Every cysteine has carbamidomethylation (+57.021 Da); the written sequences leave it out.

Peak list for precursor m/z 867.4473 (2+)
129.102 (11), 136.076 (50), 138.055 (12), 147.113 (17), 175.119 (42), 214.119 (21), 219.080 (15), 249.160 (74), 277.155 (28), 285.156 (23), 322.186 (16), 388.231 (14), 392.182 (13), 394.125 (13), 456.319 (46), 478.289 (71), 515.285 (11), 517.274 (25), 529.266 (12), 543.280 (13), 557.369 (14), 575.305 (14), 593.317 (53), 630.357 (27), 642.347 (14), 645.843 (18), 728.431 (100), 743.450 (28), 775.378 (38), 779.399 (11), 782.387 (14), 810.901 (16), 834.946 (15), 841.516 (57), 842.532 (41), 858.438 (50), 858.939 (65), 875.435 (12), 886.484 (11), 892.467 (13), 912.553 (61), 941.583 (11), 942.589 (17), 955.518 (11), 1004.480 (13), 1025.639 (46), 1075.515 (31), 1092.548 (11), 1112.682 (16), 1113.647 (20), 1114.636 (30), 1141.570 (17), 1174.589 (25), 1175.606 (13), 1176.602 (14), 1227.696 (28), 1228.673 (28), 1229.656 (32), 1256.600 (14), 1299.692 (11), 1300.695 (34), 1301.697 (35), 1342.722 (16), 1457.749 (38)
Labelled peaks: {"175.119": "y1", "322.186": "y2", "478.289": "y3", "593.317": "y4", "892.467": "y7", "1092.548": "y9", "645.843": "y11²⁺", "782.387": "y14²⁺", "810.901": "y15²⁺", "543.280": "b6", "642.347": "b7", "955.518": "b10", "1141.570": "b12", "1256.600": "b13", "575.305": "y4-H2O", "875.435": "y7-NH3", "1004.480": "y8-NH3", "1075.515": "y9-NH3", "1174.589": "y10-NH3", "515.285": "a6", "858.438": "prec-H2O²⁺", "858.939": "prec-NH3²⁺"}
Best candidate: IGSGEVVAELADDRFR
P(correct): 0.99
Lower-ranked matches: -
Elemental formula: C74H120N22O26
Calculated mass: 1732.8744 Da
Bonds covered: 11 of 15
Precursor neutral mass: 1732.880 Da
Order not shown by the fragments: S3-E5, A8-E9, A11-D12

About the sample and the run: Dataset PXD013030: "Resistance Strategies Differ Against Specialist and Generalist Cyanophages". Experimental condition: organism: Synechococcus; treatment: cyanophage infection. Enzyme: trypsin. The measurements used Q Exactive as the mass spectrometer and HCD for fragmentation.